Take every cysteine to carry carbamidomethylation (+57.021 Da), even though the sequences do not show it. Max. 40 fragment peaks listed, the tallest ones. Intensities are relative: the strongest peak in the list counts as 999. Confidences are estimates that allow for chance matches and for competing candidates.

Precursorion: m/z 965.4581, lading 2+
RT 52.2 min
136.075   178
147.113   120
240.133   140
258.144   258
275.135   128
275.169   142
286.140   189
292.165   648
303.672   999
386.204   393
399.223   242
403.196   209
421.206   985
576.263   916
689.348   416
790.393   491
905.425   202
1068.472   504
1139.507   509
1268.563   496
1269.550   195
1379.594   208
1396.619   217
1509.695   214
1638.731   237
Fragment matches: {"147.113": "y(1)+ +K", "275.169": "y(2)+ +Q", "576.263": "y(5)+ +GDE", "689.348": "y(6)+ +L", "790.393": "y(7)+ +T", "905.425": "y(8)+ +D", "1068.472": "y(9)+ +Y", "1139.507": "y(10)+ +A", "1268.563": "y(11)+ +E", "1396.619": "y(12)+ +Q", "1509.695": "y(13)+ +I", "1638.731": "y(14)+ +E", "292.165": "b(2)+ +YK", "421.206": "b(3)+ +E", "258.144": "y(2)-NH3+", "386.204": "y(3)-H2O+", "1379.594": "y(12)-NH3+", "275.135": "b(2)-NH3+", "403.196": "b(3)-H2O+", "286.140": "internal LGD", "136.075": "imm Y"}
Proposed peptide: YKEIQEAYDTLGDEQK, probability 0.99
Molecular formula: C84H128N20O32
Mass error: +0.7 ppm
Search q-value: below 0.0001
Source protein: Chaperone protein DnaJ (dnaJ, Q8DWH2)
Protein positions: 46-61
Protein's organism: Streptococcus mutans
Neutral mass: 1928.902 Da
Residues the ladder does not order: Y1-K2, G12-E14

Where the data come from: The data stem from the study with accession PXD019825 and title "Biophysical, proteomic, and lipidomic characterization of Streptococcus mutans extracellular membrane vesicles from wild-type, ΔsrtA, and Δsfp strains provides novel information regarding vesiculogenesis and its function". Source organism: Streptococcus mutans serotype C. Experimental condition: material: cytoplasmic membrane; medium: Terleckyj defined medium; genotype: wild type. Cleavage enzyme: trypsin. Which instrument? Q Exactive HF.